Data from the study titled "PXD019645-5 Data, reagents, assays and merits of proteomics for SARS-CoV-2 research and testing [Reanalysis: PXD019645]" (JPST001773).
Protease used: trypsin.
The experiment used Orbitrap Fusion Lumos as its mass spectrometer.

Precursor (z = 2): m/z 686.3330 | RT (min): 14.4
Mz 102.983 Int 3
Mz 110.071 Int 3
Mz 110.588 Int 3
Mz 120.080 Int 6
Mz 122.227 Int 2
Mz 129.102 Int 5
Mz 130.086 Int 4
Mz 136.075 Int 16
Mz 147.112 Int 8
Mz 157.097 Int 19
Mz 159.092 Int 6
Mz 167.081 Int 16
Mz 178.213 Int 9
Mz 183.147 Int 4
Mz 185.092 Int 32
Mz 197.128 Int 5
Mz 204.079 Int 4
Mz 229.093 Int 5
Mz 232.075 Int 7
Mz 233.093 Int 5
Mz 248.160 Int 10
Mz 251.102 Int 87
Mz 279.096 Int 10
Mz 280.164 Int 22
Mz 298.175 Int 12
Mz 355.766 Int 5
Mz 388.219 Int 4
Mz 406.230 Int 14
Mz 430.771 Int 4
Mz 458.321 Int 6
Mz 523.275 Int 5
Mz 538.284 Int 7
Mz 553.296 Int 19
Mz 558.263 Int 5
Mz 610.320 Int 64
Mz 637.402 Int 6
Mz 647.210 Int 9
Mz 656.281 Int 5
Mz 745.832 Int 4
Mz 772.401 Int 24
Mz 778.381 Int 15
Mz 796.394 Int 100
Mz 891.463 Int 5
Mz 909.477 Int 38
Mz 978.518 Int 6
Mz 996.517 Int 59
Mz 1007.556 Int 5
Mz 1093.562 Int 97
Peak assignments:
120.080  imm(F)
129.102  y1-H2O+
130.086  y1-NH3+
136.075  imm(Y)
147.112  y1+
157.097  int(PS-CO)
159.092  imm(W)
167.081  int(PS-H2O)
185.092  int(PS)
248.160  y2+
251.102  a2+
279.096  b2+
280.164  int(PSL-H2O)
298.175  int(PSL)
388.219  y4-H2O+
406.230  y4+
538.284  y10-H2O++
553.296  y5+
610.320  y6+
778.381  y7-H2O+
796.394  y7+
891.463  y8-H2O+
909.477  y8+
996.517  y9+
1093.562  y10+
Peptide candidates:
1. DYPSLWGFGTTK | high
Calculated monoisotopic mass: 1370.6507 Da; Precursor error: +0.6 ppm; Bond coverage: 9 of 11; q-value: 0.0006; Observed mass: 1370.651 Da; Residues the ladder does not order: D1-Y2, G9-T10